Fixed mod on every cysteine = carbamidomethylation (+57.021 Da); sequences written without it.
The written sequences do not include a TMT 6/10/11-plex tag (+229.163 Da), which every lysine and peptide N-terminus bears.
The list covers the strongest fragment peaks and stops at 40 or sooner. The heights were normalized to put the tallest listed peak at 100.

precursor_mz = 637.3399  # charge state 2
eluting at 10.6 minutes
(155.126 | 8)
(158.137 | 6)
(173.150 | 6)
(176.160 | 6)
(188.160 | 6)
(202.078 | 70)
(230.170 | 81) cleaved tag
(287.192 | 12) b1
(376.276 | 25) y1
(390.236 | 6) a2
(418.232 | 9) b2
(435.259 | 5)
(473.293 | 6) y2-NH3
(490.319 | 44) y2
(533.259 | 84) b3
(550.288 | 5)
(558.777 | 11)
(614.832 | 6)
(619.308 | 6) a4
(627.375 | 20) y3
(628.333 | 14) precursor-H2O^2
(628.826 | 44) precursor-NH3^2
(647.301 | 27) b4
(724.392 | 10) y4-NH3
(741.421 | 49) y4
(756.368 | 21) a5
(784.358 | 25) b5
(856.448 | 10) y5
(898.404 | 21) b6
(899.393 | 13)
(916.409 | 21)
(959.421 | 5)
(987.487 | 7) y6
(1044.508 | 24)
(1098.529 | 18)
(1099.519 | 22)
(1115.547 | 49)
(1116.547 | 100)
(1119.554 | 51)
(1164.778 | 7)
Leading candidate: GMDNHNK
Confidence: secure
Elemental formula: C47[13C]8H90N14[15N]2O16S
Explained intensity: 54%
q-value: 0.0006
Precursor neutral mass: 1272.665 Da
Order not shown by the fragments: none

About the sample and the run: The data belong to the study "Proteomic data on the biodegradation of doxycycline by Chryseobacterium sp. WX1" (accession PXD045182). Sample origin: Chryseobacterium sp. P567. Conditions of this sample: strain: WX1; material: cells; time: 24 h; medium: doxycycline degradation medium. Enzyme used for proteolysis: trypsin. Acquired on Orbitrap Exploris 480 with HCD.